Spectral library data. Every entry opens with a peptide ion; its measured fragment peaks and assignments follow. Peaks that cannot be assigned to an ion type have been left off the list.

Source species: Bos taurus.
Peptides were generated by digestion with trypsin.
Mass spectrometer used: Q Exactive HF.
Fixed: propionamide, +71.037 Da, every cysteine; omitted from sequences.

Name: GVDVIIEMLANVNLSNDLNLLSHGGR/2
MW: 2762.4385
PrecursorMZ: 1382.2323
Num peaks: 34
272.1242 38 b3
289.1617 51 y3
343.1968 20 a4
371.1910 59 b4
426.2198 33 y4
456.2809 21 a5
484.2784 42 b5
513.2520 68 y5
597.3607 21 b6
626.3368 26 y6
726.4029 36 b7
739.4207 17 y7
829.4447 10 a8
853.4524 21 y8
857.4410 38 b8
966.5525 56 y9
970.5250 23 b9
1041.5648 20 b10
1081.5658 11 y10
1195.6221 17 y11
1246.6667 9 y23²⁺
1254.6833 23 b12
1282.6516 68 y12
1373.7085 25 precursor-NH3²⁺
1395.7352 29 y13
1509.7830 100 y14
1608.8468 40 y15
1705.8551 17 y16-NH3
1722.8798 60 y16
1776.8851 12 y17-NH3
1777.8851 15 y17-NH3 13C
1793.9224 83 y17
1907.0338 39 y18
2280.1814 13 y21
Match confidence: 99%

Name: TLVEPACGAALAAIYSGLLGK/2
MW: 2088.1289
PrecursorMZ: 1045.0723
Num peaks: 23
147.1127 11 y1
187.1441 46 a2
201.1236 14 VE-CO internal
204.1328 18 y2
215.1397 100 b2
229.1181 27 VE internal
314.2077 46 b3
343.1446 30 PAC internal
443.2513 19 b4
487.3240 15 y5
542.2391 20 PACGAA internal
574.3514 17 y6
737.4152 39 y7
823.9478 51 y17²⁺
850.4998 22 y8
921.5342 46 y9
992.5771 45 y10
1105.6636 26 y11
1168.6075 15 b12
1176.6833 34 y12
1304.7535 50 y14
1478.7795 25 y15
1646.8931 83 y17
Match confidence: 99%

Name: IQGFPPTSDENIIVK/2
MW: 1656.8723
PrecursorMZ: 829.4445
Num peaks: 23
120.0810 8 imm(F)
129.1022 3 y1-H2O
130.0866 4 y1-NH3
147.1129 9 y1
186.0873 5 QG internal
214.1550 4 a2
225.1234 11 b2-NH3
242.1497 72 b2
246.1812 8 y2
282.1450 4 b3-NH3
296.1598 3 PPT internal
299.1711 76 b3
333.1552 15 QGF internal
359.2657 6 y3
418.2447 39 a4
446.2430 13 b4
498.2184 7 PPTSD internal
558.3019 10 y10²⁺
586.3930 4 y5
606.8271 93 y11²⁺
715.4323 4 y6
1115.5872 15 y10
1212.6462 100 y11
Match confidence: 99%

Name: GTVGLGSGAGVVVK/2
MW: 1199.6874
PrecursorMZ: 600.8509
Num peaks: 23
84.0811 22 imm(K-NH3)
86.0969 64 imm(L/I)
101.1078 7 imm(K)
129.1023 36 y1-H2O
130.0862 16 y1-NH3
141.0659 10 b2-H2O
147.1131 50 y1
159.0763 14 b2
240.1340 29 b3-H2O
246.1810 11 y2
297.1544 13 b4-H2O
315.1663 33 b4
345.2494 17 y3
410.2393 21 b5-H2O
434.7650 10 y10-H2O²⁺
501.3400 9 y5
629.3929 19 y7
699.4025 14 y8-NH3
716.4268 22 y8
755.4408 9 y9-H2O
773.4497 100 y9
886.5269 15 y10
943.5527 43 y11
Match confidence: 99%

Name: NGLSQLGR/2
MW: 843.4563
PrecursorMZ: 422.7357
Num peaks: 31
60.0449 5 imm(S)
84.0448 5 imm(Q-NH3)
86.0969 79 imm(L/I)
87.0557 20 a1
101.0708 5 imm(Q)
144.0771 16 a2
158.0919 3 y1-NH3
172.0716 62 b2
175.1190 8 y1
183.1124 3 LS-H2O internal
201.1230 5 LS internal
216.0975 9 SQ internal
232.1404 20 y2
257.1611 5 a3
267.1446 5 b3-H2O
268.1285 15 b3-NH3
272.1489 3 y5-NH3²⁺
280.6600 3 y5²⁺
285.1558 30 b3
328.1968 3 y3-NH3
345.2248 25 y3
355.1603 6 b4-NH3
356.7076 3 y7-H2O²⁺
372.1874 3 b4
413.7326 9 precursor-H2O²⁺
456.2570 4 y4-NH3
473.2826 22 y4
543.2855 3 y5-NH3
560.3145 100 y5
673.3942 13 y6
730.4247 7 y7
Match confidence: 99%

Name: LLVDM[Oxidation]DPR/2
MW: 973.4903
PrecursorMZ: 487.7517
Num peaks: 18
70.0656 12 imm(P)
72.0811 16 imm(V)
86.0967 100 imm(L/I)
104.0531 4 imm(M)
112.0869 3 imm(R-NH3)
158.0924 2 y1-NH3
175.1186 27 y1
199.1799 48 a2
227.1748 24 b2
263.0684 4 DM[Oxidation] internal
272.1710 67 y2
477.1639 3 VDM[Oxidation]D internal
534.2346 2 y4
585.2606 3 y5-CH4SO
649.2570 10 y5
684.3296 6 y6-CH4SO
748.3284 18 y6
861.4117 3 y7
Match confidence: 99%